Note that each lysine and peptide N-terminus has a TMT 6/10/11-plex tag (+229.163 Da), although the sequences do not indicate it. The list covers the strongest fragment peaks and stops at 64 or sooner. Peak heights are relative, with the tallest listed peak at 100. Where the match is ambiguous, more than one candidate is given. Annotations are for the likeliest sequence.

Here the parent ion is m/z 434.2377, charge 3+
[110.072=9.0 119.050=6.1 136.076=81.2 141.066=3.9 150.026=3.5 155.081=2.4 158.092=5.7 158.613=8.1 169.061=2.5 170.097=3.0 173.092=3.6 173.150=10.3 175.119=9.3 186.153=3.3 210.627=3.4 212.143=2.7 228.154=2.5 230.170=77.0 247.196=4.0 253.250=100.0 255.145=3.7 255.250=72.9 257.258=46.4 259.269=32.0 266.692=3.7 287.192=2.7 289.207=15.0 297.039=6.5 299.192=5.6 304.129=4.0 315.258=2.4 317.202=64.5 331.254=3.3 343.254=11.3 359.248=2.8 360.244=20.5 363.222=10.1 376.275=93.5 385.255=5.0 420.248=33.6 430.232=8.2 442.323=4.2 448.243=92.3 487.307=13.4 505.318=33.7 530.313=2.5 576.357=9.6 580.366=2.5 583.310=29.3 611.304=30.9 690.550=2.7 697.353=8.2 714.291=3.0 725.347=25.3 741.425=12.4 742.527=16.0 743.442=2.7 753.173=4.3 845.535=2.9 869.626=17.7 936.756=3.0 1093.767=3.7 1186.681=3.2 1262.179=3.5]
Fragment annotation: 376.275 (y1), 505.318 (y2), 576.357 (y3), 317.202 (b1), 448.243 (b2), 611.304 (b3), 725.347 (b4), 359.248 (y1-17), 487.307 (y2-18), 430.232 (b2-18), 289.207 (a1), 420.248 (a2), 583.310 (a3), 697.353 (a4), 136.076 (imm Y), 230.170 (tag ion)
Peptide: SMYNAEK (almost certain, 98%)
Modifications: only the fixed ones
Chemical formula: C51[13C]8H95N11[15N]2O17S
Theoretical neutral mass: 1299.6899 Da
Precursor mass error: +1.1 ppm
Explained intensity: 55%
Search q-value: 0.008

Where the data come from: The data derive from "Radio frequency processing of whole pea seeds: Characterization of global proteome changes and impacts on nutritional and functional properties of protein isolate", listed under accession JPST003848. Species sampled: Lathyrus oleraceus subsp. oleraceus. Experimental condition: material: seed protein isolate. The digestion used trypsin. MS/MS acquired on Q Exactive.